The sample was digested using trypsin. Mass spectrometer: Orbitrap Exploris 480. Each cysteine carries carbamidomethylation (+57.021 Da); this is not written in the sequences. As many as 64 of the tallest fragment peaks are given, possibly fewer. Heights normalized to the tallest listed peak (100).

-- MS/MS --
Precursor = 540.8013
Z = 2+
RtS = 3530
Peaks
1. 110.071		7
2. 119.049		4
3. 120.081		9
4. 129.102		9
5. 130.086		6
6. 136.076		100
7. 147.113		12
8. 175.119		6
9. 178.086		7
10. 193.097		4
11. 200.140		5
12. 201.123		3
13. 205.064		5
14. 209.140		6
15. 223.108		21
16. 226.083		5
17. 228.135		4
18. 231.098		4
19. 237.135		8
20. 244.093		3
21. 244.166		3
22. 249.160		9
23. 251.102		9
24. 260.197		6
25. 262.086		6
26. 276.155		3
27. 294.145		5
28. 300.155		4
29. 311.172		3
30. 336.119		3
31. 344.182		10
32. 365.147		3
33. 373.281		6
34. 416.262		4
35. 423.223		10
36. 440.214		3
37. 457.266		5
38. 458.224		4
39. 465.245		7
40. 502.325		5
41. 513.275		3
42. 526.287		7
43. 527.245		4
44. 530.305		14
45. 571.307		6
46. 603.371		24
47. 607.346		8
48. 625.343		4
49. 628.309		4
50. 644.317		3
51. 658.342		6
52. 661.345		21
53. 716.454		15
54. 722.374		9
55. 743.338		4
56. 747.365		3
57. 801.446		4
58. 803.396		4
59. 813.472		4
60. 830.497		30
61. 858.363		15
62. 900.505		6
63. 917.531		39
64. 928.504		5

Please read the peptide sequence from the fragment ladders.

The precursor sits at m/z 540.8013 with charge 2+, so the neutral mass is 1079.588 Da.

Take water plus a proton (19.018) as the start and read the y series from the C-terminus:
y1 147.113: +128.095 = K
y2 260.197: +113.084 = L/I
y3 373.281: +113.084 = L/I
y4 502.325: +129.044 = E
y5 603.371: +101.046 = T
y6 716.454: +113.083 = L/I
y7 830.497: +114.043 = N
y8 917.531: +87.034 = S
Final y -> MH+: 163.06 = Y

b ions in order from the N-terminus, measured from a proton (1.007):
b2 251.102: +250.095 = a mass that would fit S + Y
b3 365.147: +114.045 = N

Peptide matched to the spectrum: YSNITELIK, computed mass 1079.586 Da. Caveat: nothing in these steps tells L from I.

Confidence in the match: secure, 99%
Peaks accounted for:
| m/z | ion |
|---|---|
| 129.102 | y1-18 |
| 130.086 | y1-17 |
| 136.076 | Y immonium |
| 147.113 | y1 |
| 200.140 | int. NI-28 |
| 223.108 | a2 |
| 228.135 | int. NI |
| 231.098 | int. TE |
| 251.102 | b2 |
| 260.197 | y2 |
| 344.182 | int. ITE |
| 365.147 | b3 |
| 373.281 | y3 |
| 457.266 | int. ITEL |
| 458.224 | int. NITE |
| 502.325 | y4 |
| 603.371 | y5 |
| 716.454 | y6 |
| 803.396 | b7-18 |
| 813.472 | y7-17 |
| 830.497 | y7 |
| 900.505 | y8-17 |
| 917.531 | y8 |
Probable co-eluting peptide: HVLDYDDVMNLQR, charge 3, m/z 539.93; its peaks: y1 175.119, b2 237.135, y3 416.262, b4 465.245, y4 530.305, b5 628.309, y5 661.345, b6 743.338, b7 858.363